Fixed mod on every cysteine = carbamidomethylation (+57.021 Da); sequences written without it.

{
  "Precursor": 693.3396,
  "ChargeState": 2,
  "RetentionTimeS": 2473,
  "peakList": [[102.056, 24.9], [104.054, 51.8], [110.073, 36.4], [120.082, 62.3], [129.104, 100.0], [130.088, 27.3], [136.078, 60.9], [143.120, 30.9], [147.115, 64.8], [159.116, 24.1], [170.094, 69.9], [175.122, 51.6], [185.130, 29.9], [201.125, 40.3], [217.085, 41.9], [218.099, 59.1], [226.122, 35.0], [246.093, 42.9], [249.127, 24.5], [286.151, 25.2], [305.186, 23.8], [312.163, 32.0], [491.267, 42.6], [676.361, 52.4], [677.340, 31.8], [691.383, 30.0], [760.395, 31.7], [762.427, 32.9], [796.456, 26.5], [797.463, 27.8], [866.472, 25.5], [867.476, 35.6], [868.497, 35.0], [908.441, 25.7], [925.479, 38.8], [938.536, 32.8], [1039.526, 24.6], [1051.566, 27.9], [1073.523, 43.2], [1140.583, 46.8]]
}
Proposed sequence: NMTNYATVWASK, 0.99
Molecular formula: C61H92N16O19S | Intensity explained: 41% | Precursor neutral mass: 1384.665 Da | Residues the ladder does not order: N1-M2, T7-V8, A10-S11
Fragment ions:
mz,ion
104.054,immonium M
129.104,y1-H2O+
130.088,y1-NH3+
136.078,immonium Y
147.115,y1+
218.099,a2+
246.093,b2+
305.186,y3+
491.267,y4+
691.383,y6+
762.427,y7+
925.479,y8+
1039.526,y9+
1140.583,y10+

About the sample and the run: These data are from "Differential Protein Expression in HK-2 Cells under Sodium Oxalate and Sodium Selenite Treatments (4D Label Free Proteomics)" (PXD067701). The sample is from Homo sapiens. Sample details: strain: HK-2; material: cells; treatment: sodium oxalate. For digestion, trypsin was used. How were the spectra acquired? On Q Exactive, using HCD.